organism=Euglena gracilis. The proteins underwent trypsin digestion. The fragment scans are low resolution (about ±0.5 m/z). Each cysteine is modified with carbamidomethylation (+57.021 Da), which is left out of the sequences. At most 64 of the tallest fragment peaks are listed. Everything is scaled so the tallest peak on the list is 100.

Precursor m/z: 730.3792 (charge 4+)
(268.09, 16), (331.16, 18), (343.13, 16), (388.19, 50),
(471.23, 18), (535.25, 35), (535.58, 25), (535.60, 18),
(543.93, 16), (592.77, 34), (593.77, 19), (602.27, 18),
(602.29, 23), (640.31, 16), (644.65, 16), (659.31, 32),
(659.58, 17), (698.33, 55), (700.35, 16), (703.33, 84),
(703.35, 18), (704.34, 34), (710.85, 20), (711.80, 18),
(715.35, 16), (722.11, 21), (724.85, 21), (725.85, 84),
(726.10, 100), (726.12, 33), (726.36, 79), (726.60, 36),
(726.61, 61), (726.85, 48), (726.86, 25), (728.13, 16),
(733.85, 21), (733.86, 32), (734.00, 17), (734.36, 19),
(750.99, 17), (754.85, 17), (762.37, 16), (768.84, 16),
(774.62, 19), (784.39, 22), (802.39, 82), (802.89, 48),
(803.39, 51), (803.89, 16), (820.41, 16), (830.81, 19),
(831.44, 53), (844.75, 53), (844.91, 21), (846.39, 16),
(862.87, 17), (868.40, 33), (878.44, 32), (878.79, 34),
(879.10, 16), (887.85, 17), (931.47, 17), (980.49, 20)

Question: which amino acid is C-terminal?
K (lysine).

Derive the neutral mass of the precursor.
Applying (m/z − 1.00728) × 4 yields 2917.488 Da.

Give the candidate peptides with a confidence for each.
- EGVGVEKGLMTTIHAYTATQKTVDGPSK (0.99)

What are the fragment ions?
* 331.16 = y3 +PSK
* 388.19 = y4 +G
* 602.29 = y6 +VD
* 703.33 = y7 +T
* 831.44 = y8 +K
* 733.86 = y14^2
* 802.39 = y15^2 +H
* 535.58 = y15^3
* 878.79 = y25^3
* 343.13 = b4
* 726.85 = b14^2
* 762.37 = b15^2 +A
* 980.49 = b19^2
* 844.75 = b24^3
* 268.09 = b3-H2O
* 726.10 = parent-H2O^4

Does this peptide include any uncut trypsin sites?
Missed cleavage count: 2; located after K7 and K21.